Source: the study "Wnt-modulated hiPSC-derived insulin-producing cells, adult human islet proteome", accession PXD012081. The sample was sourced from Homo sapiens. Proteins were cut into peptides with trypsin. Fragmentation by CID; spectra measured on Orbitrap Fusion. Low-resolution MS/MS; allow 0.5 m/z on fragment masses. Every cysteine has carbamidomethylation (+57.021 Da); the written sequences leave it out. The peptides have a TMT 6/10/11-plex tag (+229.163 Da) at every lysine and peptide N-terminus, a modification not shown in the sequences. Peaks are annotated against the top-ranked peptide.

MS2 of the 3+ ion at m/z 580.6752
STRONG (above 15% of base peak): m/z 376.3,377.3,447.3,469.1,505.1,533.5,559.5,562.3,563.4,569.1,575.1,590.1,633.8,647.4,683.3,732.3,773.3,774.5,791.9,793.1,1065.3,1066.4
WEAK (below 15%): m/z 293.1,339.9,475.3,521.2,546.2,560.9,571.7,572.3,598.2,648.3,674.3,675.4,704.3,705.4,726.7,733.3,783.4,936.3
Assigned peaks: 376.3 [y1], 562.3 [y3], 732.3 [y5], 560.9 [y8^2+], 590.1 [b9^2+], 683.3 [b11^2+], 505.1 [y2 or b7^2+], 575.1 [p-H2O^3+], 377.3 [y1 13C], 733.3 [y5 13C]
Assignment: YGLGFQIIGGEK
P(correct): 80%
Competing matches: VLRPALEWAVSNR 15%
More than one peptide fits the precursor and some of the fragments.